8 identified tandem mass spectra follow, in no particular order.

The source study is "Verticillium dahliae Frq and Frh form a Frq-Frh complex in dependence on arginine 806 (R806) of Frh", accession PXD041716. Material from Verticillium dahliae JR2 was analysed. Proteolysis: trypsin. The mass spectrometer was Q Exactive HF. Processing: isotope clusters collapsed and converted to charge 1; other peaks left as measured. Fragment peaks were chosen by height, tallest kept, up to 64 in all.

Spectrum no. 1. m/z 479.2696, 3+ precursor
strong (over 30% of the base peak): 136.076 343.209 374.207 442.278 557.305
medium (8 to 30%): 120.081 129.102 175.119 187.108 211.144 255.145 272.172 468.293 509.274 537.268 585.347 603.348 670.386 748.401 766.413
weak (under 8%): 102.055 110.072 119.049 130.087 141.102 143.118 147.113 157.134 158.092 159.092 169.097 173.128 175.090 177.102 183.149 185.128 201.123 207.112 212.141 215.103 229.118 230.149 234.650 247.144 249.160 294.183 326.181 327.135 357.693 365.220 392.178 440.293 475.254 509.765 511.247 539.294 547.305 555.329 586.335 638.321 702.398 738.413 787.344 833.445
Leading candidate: KTPLYYIDVAPR
ID confidence: confident, 99%
Other contenders: -
Monoisotopic mass: 1434.7871 Da
Intensity explained: 80%
Organism: Verticillium dahliae
Precursor neutral mass: 1434.787 Da
Order not shown by the fragments: K1-T2, P3-L4
Fragment annotation:
y5 557.305
imm(Y) 136.076
y4 442.278
int. PLY 374.207
y3 343.209
y6 670.386
int. PLYY 537.268
b5 603.348
y2-17 255.145
y1 175.119
b6 766.413
y2 272.172
b6-18 748.401
int. PL 211.144
b5-18 585.347
int. DV-28 187.108
int. PL-28 183.149
int. ID 229.118
b4 440.293
y3-17 326.181
y1-17 158.092
int. DV 215.103
int. TPLY 475.254
b9^2 547.305
int. AP-28 141.102
y7 833.445
b2-18 212.141
b2 230.149
int. ID-28 201.123
int. YY 327.135
y5-18 539.294
int. AP 169.097

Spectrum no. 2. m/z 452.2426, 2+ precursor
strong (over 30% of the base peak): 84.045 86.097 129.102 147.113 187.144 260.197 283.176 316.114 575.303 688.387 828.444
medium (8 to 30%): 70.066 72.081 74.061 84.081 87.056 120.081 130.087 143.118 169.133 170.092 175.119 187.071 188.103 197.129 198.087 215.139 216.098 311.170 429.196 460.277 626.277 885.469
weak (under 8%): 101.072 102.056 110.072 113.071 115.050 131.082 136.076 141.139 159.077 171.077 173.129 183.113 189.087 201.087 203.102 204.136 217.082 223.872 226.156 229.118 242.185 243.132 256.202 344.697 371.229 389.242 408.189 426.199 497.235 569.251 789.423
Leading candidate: GGTLDAEIK
ID confidence: confident, 99%
Other contenders: -
Monoisotopic mass: 902.4709 Da
Intensity explained: 76%
Organism: Verticillium dahliae
Precursor neutral mass: 902.471 Da
Order not shown by the fragments: none
Fragment annotation:
y5 575.303
imm(L/I) 86.097
y2 260.197
y1 147.113
y6 688.387
int. DAE 316.114
y1-18 129.102
imm(E-18) 84.045
y8-18 828.444
int. TL-28 187.144
y4 460.277
b3 216.098
imm(T) 74.061
y1-17 130.087
imm(K-17) 84.081
int. TL-18 197.129
b3-18 198.087
b4-18 311.170
int. LDAE 429.196
int. DA 187.071
int. TL 215.139
a2 87.056
a3 188.103
b7-18 626.277
int. GT 159.077
y3-18 371.229
b2 115.050
y6^2 344.697
y2-18 242.185
int. GT-28 131.082
b5-18 426.199
int. LD 229.118
imm(E) 102.056
y3 389.242
b6-18 497.235
int. AE 201.087
int. EI 243.132

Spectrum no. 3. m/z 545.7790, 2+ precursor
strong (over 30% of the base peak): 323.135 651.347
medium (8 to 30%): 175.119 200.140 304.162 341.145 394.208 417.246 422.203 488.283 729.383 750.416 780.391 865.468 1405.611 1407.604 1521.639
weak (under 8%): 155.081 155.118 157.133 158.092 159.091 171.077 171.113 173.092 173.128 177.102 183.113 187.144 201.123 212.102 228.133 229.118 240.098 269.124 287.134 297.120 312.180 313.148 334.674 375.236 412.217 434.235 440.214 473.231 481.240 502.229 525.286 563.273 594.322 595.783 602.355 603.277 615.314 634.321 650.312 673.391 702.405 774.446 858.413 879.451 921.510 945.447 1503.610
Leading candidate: [Gln->pyro-Glu]-QGATVYAIER
ID confidence: confident, 99%
Other contenders: -
Monoisotopic mass: 1089.5455 Da
Intensity explained: 62%
Organism: Verticillium dahliae
Precursor neutral mass: 1089.543 Da
Order not shown by the fragments: Q1-A3
Fragment annotation:
y5 651.347
b4-18 323.135
y4 488.283
b4 341.145
b5-18 422.203
y6 750.416
y1 175.119
y3 417.246
y2 304.162
int. TV 201.123
b5 440.214
a4 313.148
int. TV-28 173.128
int. TV-18 183.113
a5 412.217
int. AT 173.092
y1-17 158.092
y2-17 287.134
b6 603.277
int. AT-18 155.081
b3 240.098
y5-17 634.321
a3 212.102

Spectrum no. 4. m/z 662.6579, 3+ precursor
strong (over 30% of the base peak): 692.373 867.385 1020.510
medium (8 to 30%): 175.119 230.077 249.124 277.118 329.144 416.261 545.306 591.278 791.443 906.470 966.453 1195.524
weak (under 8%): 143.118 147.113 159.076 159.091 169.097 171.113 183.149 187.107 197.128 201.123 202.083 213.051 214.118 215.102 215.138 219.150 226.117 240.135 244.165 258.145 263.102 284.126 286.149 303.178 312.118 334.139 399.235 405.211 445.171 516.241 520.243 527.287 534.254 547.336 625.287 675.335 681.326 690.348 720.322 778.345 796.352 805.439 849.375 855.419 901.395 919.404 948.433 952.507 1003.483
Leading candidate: FEKEFDAVNDVFELQR
ID confidence: confident, 99%
Other contenders: -
Monoisotopic mass: 1984.9531 Da
Intensity explained: 85%
Organism: Verticillium dahliae
Precursor neutral mass: 1984.952 Da
Order not shown by the fragments: F1-E2
Fragment annotation:
y5 692.373
y8 1020.510
b7 867.385
y4 545.306
y6 791.443
y3 416.261
y7 906.470
b10 1195.524
b2 277.118
a2 249.124
y1 175.119
int. ND 230.077
b8 966.453
int. VND 329.144
b6 796.352
y8-17 1003.483
y2 303.178
b7-18 849.375
b5 681.326
y2-17 286.149
b4 534.254
int. AV-28 143.118
int. DV-28 187.107
int. DV 215.102
int. EK-18 240.135
y5-17 675.335
int. EK 258.145
y4-18 527.287
b4-18 516.241
int. FD 263.102
b8-18 948.433
int. KEFD 520.243
int. FDA 334.139
b3 405.211
int. VN 214.118
y3-17 399.235
b6-18 778.345
int. ND-28 202.083
y14^2 855.419
int. AV 171.113

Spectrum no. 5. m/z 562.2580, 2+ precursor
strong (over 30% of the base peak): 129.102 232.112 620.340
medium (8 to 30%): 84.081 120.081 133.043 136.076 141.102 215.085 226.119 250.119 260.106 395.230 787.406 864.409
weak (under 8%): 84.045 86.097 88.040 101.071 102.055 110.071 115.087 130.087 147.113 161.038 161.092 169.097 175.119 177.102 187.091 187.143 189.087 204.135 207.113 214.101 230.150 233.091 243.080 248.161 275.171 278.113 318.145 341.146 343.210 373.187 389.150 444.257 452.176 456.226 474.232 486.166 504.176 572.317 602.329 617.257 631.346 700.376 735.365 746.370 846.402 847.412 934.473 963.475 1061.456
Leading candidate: C[Carbamidomethyl]VEDPQFTK
ID confidence: confident, 99%
Other contenders: -
Monoisotopic mass: 1122.5016 Da
Intensity explained: 68%
Organism: Verticillium dahliae
Precursor neutral mass: 1122.501 Da
Order not shown by the fragments: P5-Q6
Fragment annotation:
a2 232.112
y5 620.340
y1-18 129.102
y7 864.409
imm(F) 120.081
b2 260.106
a1 133.043
y3 395.230
int. PQ 226.119
imm(K-17) 84.081
y2 248.161
y1 147.113
int. PQF 373.187
y6 735.365
y7-18 846.402
y1-17 130.087
imm(E-18) 84.045
imm(E) 102.055
imm(Q) 101.071
y5-18 602.329
y8 963.475
b3 389.150
int. PQFT 474.232
int. DPQ 341.146
b4-18 486.166
imm(D) 88.040
b4 504.176
y2-18 230.150

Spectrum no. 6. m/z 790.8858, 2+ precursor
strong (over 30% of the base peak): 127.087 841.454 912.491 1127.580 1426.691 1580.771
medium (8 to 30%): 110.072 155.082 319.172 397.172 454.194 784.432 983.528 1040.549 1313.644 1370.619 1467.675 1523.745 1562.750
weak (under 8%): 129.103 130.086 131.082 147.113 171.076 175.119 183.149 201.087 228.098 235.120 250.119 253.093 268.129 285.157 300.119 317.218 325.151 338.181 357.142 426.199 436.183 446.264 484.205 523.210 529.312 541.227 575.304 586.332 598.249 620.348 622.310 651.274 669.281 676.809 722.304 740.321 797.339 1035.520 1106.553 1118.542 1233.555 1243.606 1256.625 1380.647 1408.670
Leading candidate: LPHDSGNAVDEEGLK
ID confidence: fairly confident, 90%
Other contenders: -
Monoisotopic mass: 1579.7478 Da
Intensity explained: 13%
Organism: Verticillium dahliae
Precursor neutral mass: 1579.757 Da
Order not shown by the fragments: S5-D10, G13-L14
Fragment annotation:
y13 1370.619
imm(H) 110.072
y14 1467.675
y12 1233.555
y11 1118.542
y1-18 129.103
y1 147.113
a2 183.149
y5 575.304
y13-18^2 676.809
y3 317.218
y4 446.264
y1-17 130.086

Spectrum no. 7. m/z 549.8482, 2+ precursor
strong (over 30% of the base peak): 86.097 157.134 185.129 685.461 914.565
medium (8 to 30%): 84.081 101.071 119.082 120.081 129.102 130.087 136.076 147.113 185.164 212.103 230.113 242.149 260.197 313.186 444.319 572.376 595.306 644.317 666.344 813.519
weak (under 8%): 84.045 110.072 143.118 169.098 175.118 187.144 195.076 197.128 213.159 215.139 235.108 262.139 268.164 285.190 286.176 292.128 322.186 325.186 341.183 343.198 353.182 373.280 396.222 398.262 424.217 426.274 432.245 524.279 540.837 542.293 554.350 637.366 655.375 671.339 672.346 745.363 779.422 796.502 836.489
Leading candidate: ALTQLQAILK
ID confidence: confident, 99%
Other contenders: -
Monoisotopic mass: 1097.6808 Da
Intensity explained: 75%
Organism: Verticillium dahliae
Precursor neutral mass: 1097.682 Da
Order not shown by the fragments: A1-L2
Fragment annotation:
imm(L/I) 86.097
a2 157.134
y6 685.461
b2 185.129
y8 914.565
y1-18 129.102
y1 147.113
int. TQ 230.113
y2 260.197
y5 572.376
int. LQA 313.186
y7 813.519
y4 444.319
int. QL 242.149
y1-17 130.087
imm(K-17) 84.081
int. TQ-18 212.103
imm(Q) 101.071
int. LQAI 426.274
b3 286.176
imm(Q-17) 84.045
int. LT 215.139
y3 373.280
int. LT-18 197.128
int. LTQ 343.198
int. LTQ-18 325.186
b3-18 268.164
int. LT-28 187.144
b6-18 637.366
b4-18 396.222
parent-18^2 540.837
b6 655.375

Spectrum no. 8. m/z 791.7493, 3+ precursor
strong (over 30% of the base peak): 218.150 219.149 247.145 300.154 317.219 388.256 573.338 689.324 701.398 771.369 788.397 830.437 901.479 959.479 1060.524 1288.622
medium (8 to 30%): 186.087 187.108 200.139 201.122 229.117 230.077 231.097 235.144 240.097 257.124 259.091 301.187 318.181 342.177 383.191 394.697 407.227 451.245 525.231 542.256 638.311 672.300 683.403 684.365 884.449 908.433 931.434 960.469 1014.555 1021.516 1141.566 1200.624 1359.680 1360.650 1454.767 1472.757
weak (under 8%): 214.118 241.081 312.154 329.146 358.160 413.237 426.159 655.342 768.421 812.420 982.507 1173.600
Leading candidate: FVAEGANVIIADLTEEQGQAVAK
ID confidence: confident, 99%
Other contenders: -
Monoisotopic mass: 2372.2224 Da
Intensity explained: 79%
Precursor neutral mass: 2372.226 Da
Order not shown by the fragments: F1-V2, E4-N7, G18-Q19, A22-K23
Fragment annotation:
a2 219.149
y10 1060.524
b8 788.397
y2 218.150
y8 830.437
b9 901.479
y6 573.338
b2 247.145
y9 959.479
y4 388.256
int. VAE 300.154
b8-17 771.369
y3 317.219
b7 689.324
y12 1288.622
y7 701.398
b10 1014.555
y7-17 684.365
y13 1359.680
y14 1472.757
b3 318.181
int. TE 231.097
b9-17 884.449
int. GQA 257.124
y2-18 200.139
y2-17 201.122
b7-17 672.300
int. AN 186.087
int. EE 259.091
int. DL 229.117
int. GANV 342.177
b12 1200.624
y14-18 1454.767
y8-18 812.420
y11 1173.600
int. AEGA 329.146
int. NV 214.118
int. EE-18 241.081
int. IIAD 413.237